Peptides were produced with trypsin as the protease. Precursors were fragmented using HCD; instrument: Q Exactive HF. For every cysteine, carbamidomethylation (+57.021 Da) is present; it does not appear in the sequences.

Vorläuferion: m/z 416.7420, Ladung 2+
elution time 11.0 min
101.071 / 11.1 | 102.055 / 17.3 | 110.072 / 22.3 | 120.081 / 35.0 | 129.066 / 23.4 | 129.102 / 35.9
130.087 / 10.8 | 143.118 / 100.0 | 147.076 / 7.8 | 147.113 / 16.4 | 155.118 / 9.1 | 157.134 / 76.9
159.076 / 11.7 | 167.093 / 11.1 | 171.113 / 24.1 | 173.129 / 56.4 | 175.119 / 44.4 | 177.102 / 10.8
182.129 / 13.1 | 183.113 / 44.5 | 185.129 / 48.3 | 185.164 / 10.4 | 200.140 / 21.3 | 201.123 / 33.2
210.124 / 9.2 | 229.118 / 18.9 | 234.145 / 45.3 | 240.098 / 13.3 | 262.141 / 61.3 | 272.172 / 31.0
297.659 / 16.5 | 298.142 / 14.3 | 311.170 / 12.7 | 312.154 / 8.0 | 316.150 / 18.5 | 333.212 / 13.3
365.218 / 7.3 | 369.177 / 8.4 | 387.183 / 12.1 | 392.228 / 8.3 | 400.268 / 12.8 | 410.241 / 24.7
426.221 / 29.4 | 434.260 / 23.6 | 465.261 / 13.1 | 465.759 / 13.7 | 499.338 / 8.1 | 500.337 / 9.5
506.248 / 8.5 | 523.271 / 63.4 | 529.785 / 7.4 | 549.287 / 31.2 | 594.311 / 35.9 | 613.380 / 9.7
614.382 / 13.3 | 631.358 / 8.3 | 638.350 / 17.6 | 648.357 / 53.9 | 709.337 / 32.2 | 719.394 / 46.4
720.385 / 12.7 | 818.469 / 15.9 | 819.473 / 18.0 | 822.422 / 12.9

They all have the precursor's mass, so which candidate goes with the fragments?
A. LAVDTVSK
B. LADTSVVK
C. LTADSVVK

A, namely LAVDTVSK. Matches among the b and y ions: 8 for A, 4 for B and 2 for C.

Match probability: 0.99
Peak assignments: 157.134 (a2); 648.357 (y6); 185.129 (b2); 719.394 (y7); 234.145 (y2); 129.102 (y1-H2O); 549.287 (y5); 434.260 (y4); 316.150 (internal-VDT); 147.113 (y1); 298.142 (internal-VDT-H2O); 333.212 (y3); 130.087 (y1-NH3)